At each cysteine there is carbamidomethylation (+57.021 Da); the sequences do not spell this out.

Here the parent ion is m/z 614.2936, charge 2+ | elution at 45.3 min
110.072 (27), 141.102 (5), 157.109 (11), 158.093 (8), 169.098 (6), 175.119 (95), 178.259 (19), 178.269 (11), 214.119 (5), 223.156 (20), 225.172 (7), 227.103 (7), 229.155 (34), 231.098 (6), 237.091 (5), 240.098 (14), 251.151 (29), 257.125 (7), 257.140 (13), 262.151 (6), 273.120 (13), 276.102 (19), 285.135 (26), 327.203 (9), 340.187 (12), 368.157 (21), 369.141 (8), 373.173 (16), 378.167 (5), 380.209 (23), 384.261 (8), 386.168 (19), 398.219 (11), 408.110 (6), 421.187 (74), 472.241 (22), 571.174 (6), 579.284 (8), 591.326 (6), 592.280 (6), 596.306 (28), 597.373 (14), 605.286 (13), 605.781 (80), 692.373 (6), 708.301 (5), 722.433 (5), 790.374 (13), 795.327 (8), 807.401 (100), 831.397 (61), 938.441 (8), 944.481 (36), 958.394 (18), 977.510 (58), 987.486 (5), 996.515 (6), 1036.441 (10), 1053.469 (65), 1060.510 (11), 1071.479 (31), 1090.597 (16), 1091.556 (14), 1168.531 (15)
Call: RLYSATDMDR
Confidence: 0.99
Next best: none
Mods: none
Molecular formula: C50H82N16O18S
Share of listed intensity explained: 44%
Backbone bonds with an ion: 9 of 9
Neutral mass: 1226.573 Da
Order not shown by the fragments: none
Explained peaks: 157.109 y1-H2O | 158.093 y1-NH3 | 175.119 y1 | 273.120 y2-NH3 | 421.187 y3 | 591.326 b5 | 605.286 p-H2O^2 | 605.781 p-NH3^2 | 692.373 b6 | 708.301 y6 | 790.374 b7-NH3 | 795.327 y7 | 807.401 b7 | 938.441 b8 | 958.394 y8 | 1036.441 b9-NH3 | 1053.469 b9 | 1071.479 y9

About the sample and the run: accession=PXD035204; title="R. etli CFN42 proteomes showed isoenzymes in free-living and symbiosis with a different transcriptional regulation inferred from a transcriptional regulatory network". The specimen is from Rhizobium etli CFN 42. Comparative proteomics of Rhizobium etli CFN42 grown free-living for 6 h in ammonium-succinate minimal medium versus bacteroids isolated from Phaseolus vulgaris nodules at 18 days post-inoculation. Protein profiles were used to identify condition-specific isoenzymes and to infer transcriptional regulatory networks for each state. Peptides were produced with trypsin as the protease. Mass spectrometer LTQ, fragmentation HCD.